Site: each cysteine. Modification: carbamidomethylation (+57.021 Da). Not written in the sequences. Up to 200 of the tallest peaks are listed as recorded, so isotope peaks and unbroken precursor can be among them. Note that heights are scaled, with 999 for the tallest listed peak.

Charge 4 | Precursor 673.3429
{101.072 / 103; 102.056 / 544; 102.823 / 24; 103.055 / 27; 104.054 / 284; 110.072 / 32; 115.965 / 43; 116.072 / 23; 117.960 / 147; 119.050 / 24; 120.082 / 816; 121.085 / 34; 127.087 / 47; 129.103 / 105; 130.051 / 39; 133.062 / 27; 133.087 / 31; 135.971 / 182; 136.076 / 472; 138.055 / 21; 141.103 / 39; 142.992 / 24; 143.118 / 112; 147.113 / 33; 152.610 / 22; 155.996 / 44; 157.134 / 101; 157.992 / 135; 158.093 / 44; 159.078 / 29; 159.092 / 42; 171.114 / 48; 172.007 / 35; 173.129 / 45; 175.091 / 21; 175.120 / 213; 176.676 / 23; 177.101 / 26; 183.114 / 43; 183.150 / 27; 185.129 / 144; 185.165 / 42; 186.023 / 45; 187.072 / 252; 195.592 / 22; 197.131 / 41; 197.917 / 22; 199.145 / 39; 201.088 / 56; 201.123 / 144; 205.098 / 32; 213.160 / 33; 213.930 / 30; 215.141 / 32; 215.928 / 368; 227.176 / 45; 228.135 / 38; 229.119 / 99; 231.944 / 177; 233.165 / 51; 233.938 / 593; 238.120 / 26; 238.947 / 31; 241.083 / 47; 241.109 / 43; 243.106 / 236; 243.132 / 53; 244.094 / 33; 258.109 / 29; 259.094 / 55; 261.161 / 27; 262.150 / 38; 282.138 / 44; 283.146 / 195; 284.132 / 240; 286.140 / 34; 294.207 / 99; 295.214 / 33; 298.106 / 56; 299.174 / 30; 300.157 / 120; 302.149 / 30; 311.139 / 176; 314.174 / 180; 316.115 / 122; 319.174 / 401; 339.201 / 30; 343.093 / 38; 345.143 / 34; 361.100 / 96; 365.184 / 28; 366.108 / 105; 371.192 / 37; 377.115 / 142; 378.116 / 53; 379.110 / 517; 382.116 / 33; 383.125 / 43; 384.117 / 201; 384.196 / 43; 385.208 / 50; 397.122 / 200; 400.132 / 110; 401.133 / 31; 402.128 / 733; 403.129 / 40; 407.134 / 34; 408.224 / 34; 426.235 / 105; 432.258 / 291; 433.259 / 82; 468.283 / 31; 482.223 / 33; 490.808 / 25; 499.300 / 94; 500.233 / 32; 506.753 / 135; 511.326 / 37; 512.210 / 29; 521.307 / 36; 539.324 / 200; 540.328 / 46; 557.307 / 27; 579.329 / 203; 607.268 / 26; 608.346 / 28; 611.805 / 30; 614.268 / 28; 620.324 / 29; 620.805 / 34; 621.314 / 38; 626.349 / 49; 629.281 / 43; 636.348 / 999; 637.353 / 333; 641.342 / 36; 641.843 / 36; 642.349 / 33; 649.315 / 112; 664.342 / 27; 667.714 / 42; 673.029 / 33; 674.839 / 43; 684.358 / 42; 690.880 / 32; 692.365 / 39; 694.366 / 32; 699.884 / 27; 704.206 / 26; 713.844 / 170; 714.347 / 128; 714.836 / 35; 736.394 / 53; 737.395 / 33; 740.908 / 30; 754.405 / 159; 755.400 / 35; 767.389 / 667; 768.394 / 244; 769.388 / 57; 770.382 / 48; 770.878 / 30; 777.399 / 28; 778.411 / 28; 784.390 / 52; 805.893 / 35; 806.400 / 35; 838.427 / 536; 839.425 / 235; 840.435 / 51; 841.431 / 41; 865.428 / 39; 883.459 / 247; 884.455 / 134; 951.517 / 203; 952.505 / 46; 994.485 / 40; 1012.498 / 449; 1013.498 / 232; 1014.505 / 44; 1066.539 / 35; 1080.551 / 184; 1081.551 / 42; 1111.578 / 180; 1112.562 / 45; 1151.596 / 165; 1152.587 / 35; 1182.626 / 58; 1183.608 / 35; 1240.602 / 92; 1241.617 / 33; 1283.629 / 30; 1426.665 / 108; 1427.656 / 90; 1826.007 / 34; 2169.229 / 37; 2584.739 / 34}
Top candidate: APGTVLSQEEVEGELAELAMGFLGSR (prob. 0.98)
Formula: C116H188N30O41S; Precursor error: +5.8 ppm; Taxon: Homo sapiens; Precursor neutral mass: 2689.342 Da
Matched peaks:
| m/z | ion |
|---|---|
| 636.348 | y6 |
| 120.082 | imm(F) |
| 767.389 | y7 |
| 102.056 | imm(E) |
| 838.427 | y8 |
| 1012.498 | b10 |
| 319.174 | y3 |
| 637.353 | y6+i |
| 432.258 | y4 |
| 104.054 | imm(M) |
| 187.072 | int. EG |
| 883.459 | b9 |
| 768.394 | y7+i |
| 839.425 | y8+i |
| 1013.498 | b10+i |
| 175.120 | y1 |
| 951.517 | y9 |
| 579.329 | y5 |
| 539.324 | b6 |
| 1080.551 | y10 |
| 314.174 | int. ELA |
| 1111.578 | b11 |
| 1151.596 | y11 |
| 754.405 | b8 |
| 185.129 | int. LA |
| 201.123 | int. TV |
| 884.455 | b9+i |
| 316.115 | int. EGE |
| 300.157 | int. GEL |
| 143.118 | int. LG-28 |
| 1426.665 | b14 |
| 426.235 | b5 |
| 101.072 | imm(Q) |
| 157.134 | int. LA-28 |
| 229.119 | int. EV |
| 1240.602 | b12 |
| 1427.656 | b14+i |
| 433.259 | y4+i |
| 201.088 | int. AE |
| 298.106 | int. EGE-18 |
| 259.094 | int. EE |
| 736.394 | b8-18 |
| 233.165 | int. FL-28 |
| 840.435 | y8+2i |
| 385.208 | int. AELA |
| 626.349 | b7 |
| 171.114 | int. LG |
| 241.083 | int. EE-18 |
| 540.328 | b6+i |
| 173.129 | int. TV-28 |
| 158.093 | y1-17 |
| 1014.505 | b10+2i |
| 183.114 | int. TV-18 |
| 384.196 | y7(2+) |
| 1081.551 | y10+i |
| 185.165 | int. VL-28 |
| 994.485 | b10-18 |
| 865.428 | b9-18 |
| 141.103 | a2 |
| 262.150 | y2 |
| 371.192 | int. GELA |
| 511.326 | a6 |
| 521.307 | b6-18 |
| 408.224 | b5-18 |
| 286.140 | int. VEG |
| 121.085 | imm(F)+i |
| 345.143 | int. SQE |
| 213.160 | int. VL |
| 737.395 | b8-18+i |
| 205.098 | int. GF |
| 468.283 | int. PGTVL |
| 302.149 | y3-17 |
| 159.078 | int. GT |
| 258.109 | int. QE |
| 608.346 | b7-18 |
| 261.161 | int. FL |
| 177.101 | int. GF-28 |

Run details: Organism of origin: Homo sapiens. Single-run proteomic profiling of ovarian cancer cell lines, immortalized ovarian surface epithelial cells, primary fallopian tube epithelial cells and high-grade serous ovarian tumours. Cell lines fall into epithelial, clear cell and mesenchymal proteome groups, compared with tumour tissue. Proteins were cut into peptides with trypsin. Ion dissociation was performed by HCD.